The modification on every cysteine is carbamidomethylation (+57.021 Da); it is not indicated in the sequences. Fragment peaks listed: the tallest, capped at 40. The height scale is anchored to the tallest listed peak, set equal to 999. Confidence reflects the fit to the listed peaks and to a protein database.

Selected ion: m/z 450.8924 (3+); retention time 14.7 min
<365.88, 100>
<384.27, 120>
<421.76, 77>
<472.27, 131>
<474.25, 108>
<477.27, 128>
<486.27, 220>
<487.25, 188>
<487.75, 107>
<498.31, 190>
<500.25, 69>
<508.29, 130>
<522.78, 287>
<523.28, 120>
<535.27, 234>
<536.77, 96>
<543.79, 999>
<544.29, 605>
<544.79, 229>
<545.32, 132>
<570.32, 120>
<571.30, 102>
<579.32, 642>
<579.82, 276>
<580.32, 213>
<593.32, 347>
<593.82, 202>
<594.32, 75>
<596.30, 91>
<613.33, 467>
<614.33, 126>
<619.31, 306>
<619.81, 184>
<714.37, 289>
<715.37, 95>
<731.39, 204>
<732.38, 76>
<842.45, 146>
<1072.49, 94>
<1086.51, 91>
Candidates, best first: {"INRNDTKEDVF": "99%"}
Intensity explained: 43% | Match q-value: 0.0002 | Measured neutral mass: 1349.655 Da | Residues the ladder does not order: N2-R3
Interpreted peaks:
- 619.31: y10++
- 384.27: b3+
- 498.31: b4+
- 613.33: b5+
- 714.37: b6+
- 842.45: b7+
- 421.76: b7++
- 486.27: b8++
- 1086.51: b9+
- 543.79: b9++
- 593.32: b10++
- 477.27: b8-H2O++
- 614.33: b5+ iso1
- 715.37: b6+ iso1

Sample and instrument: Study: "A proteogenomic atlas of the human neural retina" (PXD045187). The sample originates from Homo sapiens. Protein cleavage by chymotrypsin. Measurements were performed with timsTOF Pro 2 as the instrument. Low-resolution MS/MS; allow 0.5 m/z on fragment masses.